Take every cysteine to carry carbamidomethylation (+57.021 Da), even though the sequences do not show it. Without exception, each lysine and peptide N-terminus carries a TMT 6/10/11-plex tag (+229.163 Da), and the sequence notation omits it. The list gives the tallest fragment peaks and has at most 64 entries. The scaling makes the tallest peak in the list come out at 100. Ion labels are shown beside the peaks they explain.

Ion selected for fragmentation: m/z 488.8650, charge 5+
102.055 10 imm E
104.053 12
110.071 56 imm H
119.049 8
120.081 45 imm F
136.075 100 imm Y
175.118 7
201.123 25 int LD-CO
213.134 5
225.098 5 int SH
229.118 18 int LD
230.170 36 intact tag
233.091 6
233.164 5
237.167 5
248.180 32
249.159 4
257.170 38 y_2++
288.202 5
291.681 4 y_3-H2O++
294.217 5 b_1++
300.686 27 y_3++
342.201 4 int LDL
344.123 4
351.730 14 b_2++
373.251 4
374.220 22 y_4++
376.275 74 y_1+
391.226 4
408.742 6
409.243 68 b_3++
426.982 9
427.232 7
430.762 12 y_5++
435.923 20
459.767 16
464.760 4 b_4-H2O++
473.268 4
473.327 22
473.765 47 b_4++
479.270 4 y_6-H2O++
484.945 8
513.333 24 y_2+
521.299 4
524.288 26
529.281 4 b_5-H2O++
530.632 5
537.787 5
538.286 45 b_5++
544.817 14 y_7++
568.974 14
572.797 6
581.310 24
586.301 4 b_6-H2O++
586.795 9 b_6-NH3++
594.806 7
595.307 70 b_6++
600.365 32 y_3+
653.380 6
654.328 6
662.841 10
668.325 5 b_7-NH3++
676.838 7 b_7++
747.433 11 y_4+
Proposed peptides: {"KDDEENYLDLFSHK": "firm"}
Elemental formula: C101[13C]12H173N22[15N]3O34
Theoretical neutral mass: 2439.2890 Da
Precursor error: -0.2 ppm
Cleavages seen: 12 of 13
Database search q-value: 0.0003
Protein: KH domain-containing, RNA-binding, signal transduction-associated protein 1 (Khdrbs1, Q60749)
Residues: 139-152
Protein's organism: Mus musculus
Observed mass: 2439.289 Da
Order taken from the database: L8-D9

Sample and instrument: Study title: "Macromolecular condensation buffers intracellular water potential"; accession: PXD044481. Organism of origin: Mus musculus. Sample conditions: material: primary lung fibroblasts; tmt channels: control, hypoosmotic, hyperosmotic, low temperature, high temperature (duplicates) mixed in one run. Proteins were subjected to digestion with trypsin. Measured on Q Exactive (HCD).